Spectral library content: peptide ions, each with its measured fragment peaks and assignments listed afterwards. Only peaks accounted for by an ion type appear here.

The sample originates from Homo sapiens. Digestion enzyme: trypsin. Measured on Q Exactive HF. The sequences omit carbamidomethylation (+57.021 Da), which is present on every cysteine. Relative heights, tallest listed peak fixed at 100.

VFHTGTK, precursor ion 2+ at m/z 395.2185
1. 110.072,"35" (H immonium)
2. 120.081,"68" (F immonium)
3. 129.103,"100" (y1-18)
4. 130.087,"25" (y1-17)
5. 147.114,"30" (y1)
6. 219.150,"21" (a2)
7. 230.151,"10" (y2-18)
8. 239.115,"11" (internal HT)
9. 248.162,"42" (y2)
10. 263.144,"7" (y5-18^2+)
11. 272.149,"13" (y5^2+)
12. 285.136,"11" (internal FH)
13. 305.184,"7" (y3)
14. 336.678,"4" (y6-18^2+)
15. 345.684,"11" (y6^2+)
16. 384.207,"5" (b3)
17. 388.222,"4" (y4-18)
18. 397.186,"5" (internal HTGT)
19. 406.232,"21" (y4)
20. 485.252,"3" (b4)
21. 525.281,"9" (y5-18)
22. 543.291,"24" (y5)
23. 672.354,"3" (y6-18)
24. 690.360,"14" (y6)
Estimated confidence: very high